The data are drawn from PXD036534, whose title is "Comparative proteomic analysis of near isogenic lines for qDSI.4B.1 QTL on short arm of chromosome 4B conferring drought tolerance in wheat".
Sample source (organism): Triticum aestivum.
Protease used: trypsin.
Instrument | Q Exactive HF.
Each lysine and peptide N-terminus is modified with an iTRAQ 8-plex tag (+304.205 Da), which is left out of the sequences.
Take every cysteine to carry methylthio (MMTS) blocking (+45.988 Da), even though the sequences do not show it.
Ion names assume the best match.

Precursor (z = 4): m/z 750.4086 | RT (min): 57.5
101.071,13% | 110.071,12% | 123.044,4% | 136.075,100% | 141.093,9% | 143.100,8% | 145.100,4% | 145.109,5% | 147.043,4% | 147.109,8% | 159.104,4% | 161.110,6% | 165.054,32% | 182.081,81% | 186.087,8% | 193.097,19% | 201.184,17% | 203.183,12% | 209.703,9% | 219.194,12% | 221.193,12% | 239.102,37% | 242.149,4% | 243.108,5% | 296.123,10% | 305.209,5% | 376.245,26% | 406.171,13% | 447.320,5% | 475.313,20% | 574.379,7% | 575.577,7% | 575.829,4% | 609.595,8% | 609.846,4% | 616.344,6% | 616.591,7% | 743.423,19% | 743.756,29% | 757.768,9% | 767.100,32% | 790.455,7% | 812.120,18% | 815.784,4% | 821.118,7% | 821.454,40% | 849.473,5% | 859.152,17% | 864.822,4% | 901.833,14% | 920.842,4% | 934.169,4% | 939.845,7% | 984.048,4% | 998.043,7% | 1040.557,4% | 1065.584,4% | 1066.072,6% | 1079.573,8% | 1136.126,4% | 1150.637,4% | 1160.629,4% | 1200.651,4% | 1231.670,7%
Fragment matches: 182.081 -> y1 +Y, 239.102 -> y2 +G, 296.123 -> y3 +G, 376.245 -> b1 +A, 475.313 -> b2 +V, 574.379 -> b3 +V, 790.455 -> b5 +SE, 743.423 -> b14^3+, 767.100 -> b15^3+ +A, 1231.670 -> b16^2+ +Y, 821.454 -> b16^3+, 859.152 -> b17^3+ +I, 901.833 -> b18^3+ +Q, 920.842 -> b19^3+ +G, 939.845 -> b20^3+ +G, 406.171 -> y4-H2O, 447.320 -> a2, 186.087 -> int NA, 242.149 -> int IQ, 243.108 -> int QGG, 101.071 -> immonium Q, 110.071 -> immonium H, 136.075 -> immonium Y, 305.209 -> intact tag, 743.756 -> b14^3+ isotope
Candidates, best first:
#1 AVVSEHKEELNRLNAYIQGGY - 99%
Elemental formula: C119[13C]14H212N36[15N]2O40
Error: -2.7 ppm
Matched intensity: 63%
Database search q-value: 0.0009
Observed mass: 2997.605 Da